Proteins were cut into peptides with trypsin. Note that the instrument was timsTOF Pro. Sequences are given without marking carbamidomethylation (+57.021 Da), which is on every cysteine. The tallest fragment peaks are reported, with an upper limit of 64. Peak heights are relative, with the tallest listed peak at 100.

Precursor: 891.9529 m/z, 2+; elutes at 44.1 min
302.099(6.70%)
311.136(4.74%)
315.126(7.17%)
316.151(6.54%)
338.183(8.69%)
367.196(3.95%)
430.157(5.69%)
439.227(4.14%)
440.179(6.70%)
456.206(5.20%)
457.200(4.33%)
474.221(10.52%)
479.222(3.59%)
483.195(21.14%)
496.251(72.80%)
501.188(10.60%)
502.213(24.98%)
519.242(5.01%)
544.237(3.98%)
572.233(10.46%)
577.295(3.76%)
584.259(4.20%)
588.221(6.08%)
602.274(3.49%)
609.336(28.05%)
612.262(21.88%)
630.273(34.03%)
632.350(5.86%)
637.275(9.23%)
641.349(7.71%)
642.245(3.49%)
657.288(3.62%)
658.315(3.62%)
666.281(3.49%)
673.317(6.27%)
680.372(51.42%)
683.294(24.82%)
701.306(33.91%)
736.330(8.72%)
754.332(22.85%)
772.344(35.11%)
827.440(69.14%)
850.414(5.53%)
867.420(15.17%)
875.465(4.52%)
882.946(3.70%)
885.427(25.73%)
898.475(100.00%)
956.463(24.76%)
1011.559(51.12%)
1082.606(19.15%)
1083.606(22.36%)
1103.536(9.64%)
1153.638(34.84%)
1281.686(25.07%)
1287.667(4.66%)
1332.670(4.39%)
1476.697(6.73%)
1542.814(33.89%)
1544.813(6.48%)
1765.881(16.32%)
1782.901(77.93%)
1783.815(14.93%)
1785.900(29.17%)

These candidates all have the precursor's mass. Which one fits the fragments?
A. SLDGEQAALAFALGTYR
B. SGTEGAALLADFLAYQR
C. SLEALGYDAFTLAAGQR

Answer: A, SLDGEQAALAFALGTYR. For the b and y ions, the match counts are 21 for A, 0 for B and 0 for C.

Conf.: 99%
Peak labels: 302.099 is internal DGE; 316.151 is b_3; 338.183 is y_2; 430.157 is internal DGEQ; 439.227 is y_3; 474.221 is a_5; 479.222 is y_4-17; 496.251 is y_4; 502.213 is b_5; 602.274 is a_6; 609.336 is y_5; 612.262 is b_6-18; 630.273 is b_6; 632.350 is y_12-18(2+); 641.349 is y_12(2+); 673.317 is a_7; 680.372 is y_6; 683.294 is b_7-18; 701.306 is b_7; 754.332 is b_8-18; 772.344 is b_8; 827.440 is y_7; 867.420 is b_9-18; 882.946 is parent-18(2+); 885.427 is b_9; 898.475 is y_8; 956.463 is b_10; 1011.559 is y_9; 1082.606 is y_10; 1083.606 is y_10 13C; 1103.536 is b_11; 1153.638 is y_11; 1281.686 is y_12; 1287.667 is b_13; 1782.901 is parent